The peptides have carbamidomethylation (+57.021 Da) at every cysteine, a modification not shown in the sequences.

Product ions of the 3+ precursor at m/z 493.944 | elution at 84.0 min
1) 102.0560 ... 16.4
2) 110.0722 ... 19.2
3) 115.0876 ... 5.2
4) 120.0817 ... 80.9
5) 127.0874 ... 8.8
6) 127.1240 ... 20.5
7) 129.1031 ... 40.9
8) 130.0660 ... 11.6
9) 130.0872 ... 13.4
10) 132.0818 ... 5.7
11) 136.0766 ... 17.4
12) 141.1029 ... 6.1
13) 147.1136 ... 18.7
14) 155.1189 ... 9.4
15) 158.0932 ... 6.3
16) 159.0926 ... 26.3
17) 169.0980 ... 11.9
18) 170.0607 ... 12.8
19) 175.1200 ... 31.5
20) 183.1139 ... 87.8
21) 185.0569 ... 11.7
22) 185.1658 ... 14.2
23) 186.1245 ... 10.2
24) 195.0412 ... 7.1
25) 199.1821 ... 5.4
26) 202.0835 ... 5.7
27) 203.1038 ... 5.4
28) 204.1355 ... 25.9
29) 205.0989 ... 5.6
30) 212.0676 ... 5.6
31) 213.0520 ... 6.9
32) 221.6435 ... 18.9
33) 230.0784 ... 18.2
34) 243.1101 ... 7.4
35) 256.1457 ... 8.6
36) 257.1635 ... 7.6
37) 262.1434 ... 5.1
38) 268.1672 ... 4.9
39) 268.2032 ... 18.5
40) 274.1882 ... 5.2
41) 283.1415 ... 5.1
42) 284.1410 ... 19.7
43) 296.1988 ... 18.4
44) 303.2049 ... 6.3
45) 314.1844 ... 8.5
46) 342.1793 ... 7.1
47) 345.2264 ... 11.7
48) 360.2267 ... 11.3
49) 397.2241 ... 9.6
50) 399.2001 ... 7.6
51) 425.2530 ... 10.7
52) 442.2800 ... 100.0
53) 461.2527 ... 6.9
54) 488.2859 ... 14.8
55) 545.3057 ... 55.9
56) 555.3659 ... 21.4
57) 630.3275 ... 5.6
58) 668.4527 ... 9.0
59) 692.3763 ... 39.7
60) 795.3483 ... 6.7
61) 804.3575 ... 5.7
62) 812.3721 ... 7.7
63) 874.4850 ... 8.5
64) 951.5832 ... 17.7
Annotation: y1 +R (175.1200) | y2 +V (274.1882) | y3 +A (345.2264) | y4 +P (442.2800) | y4^2+ (221.6435) | y5 +L (555.3659) | y6 +I (668.4527) | y8 +PW (951.5832) | b2 +DN (230.0784) | b7 (812.3721) | y1-NH3 (158.0932) | y2-NH3 (257.1635) | y4-NH3 (425.2530) | b2-H2O (212.0676) | b2-NH3 (213.0520) | b7-NH3 (795.3483) | a2 (202.0835) | int PAV (268.1672) | int PWI (397.2241) | immonium W (159.0926)
First choice: DNNGKPWILPAVR
Confidence: very strong
PTMs: none | Monoisotopic mass: 1478.7994 Da | Share of listed intensity explained: 31% | Protein match: Aspartate aminotransferase (AAT21, Q59N40) | Neutral mass: 1478.810 Da

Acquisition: Sample: Candida albicans. The peptides result from digestion with trypsin. The spectra come from LTQ Orbitrap Elite, and fragmentation was by HCD.